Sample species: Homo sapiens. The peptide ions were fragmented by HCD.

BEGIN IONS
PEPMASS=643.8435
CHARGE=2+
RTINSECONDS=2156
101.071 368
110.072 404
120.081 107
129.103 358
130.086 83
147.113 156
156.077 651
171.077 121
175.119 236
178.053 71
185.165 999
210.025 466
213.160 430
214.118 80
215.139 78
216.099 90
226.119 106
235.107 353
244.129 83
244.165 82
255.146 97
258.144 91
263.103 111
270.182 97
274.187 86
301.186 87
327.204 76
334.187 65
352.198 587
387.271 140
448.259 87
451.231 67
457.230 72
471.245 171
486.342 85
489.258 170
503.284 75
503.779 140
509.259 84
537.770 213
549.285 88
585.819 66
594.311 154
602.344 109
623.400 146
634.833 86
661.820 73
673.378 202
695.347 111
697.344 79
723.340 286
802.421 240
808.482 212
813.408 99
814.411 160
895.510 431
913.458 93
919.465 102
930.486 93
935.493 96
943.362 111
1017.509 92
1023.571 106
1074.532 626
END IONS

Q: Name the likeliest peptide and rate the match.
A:
1) VLGSQEALHPVH	99%

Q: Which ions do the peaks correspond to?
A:
156.077 y1
255.146 y2
352.198 y3
489.258 y4
602.344 y5
673.378 y6
802.421 y7
930.486 y8
1017.509 y9
509.259 y9²⁺
1074.532 y10
537.770 y10²⁺
594.311 y11²⁺
213.160 b2
270.182 b3
935.493 b9
334.187 y3-H2O
471.245 y4-H2O
913.458 y8-NH3
457.230 y8-NH3²⁺
185.165 a2
216.099 int(SQ)
258.144 int(LGS)
451.231 int(EALH)
101.071 immonium Q
110.072 immonium H

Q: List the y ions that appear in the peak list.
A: y1, y2, y3, y4, y5, y6, y7, y8, y9, y10 and y11.

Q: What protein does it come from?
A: Amine oxidase [flavin-containing] A (MAOA, P21397), residues 380 to 391.